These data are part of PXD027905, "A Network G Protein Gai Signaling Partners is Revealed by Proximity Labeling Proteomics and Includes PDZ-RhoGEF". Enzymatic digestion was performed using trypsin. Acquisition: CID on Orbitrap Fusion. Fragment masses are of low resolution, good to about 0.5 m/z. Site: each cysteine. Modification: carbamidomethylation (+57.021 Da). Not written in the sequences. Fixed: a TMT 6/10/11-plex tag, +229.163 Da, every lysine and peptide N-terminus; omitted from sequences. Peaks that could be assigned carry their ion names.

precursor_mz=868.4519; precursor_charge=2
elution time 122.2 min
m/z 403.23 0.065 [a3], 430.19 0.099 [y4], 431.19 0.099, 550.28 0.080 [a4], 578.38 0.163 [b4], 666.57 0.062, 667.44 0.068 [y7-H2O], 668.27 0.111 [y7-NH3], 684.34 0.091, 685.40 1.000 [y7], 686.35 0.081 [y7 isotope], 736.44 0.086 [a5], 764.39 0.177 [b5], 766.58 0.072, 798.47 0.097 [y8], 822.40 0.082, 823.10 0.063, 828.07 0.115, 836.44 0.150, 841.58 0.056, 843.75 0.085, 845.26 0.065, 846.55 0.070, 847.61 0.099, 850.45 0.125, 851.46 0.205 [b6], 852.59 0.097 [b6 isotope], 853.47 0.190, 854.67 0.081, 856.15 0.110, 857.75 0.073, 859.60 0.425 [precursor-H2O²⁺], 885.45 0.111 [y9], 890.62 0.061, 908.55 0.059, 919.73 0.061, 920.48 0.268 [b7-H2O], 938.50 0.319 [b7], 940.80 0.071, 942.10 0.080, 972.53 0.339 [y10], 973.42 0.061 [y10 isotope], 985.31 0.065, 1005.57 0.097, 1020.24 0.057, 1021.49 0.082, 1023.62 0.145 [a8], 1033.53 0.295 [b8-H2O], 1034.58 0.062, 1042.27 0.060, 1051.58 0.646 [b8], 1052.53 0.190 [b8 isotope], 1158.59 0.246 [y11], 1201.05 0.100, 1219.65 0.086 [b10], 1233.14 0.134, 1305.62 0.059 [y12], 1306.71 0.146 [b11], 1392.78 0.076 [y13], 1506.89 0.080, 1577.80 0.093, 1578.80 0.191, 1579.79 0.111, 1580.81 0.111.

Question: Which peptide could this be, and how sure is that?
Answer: GGSFWSSIPASPASR (almost certain, 99%)

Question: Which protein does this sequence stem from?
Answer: Triple functional domain protein (TRIO, O75962), residues 2482 to 2496.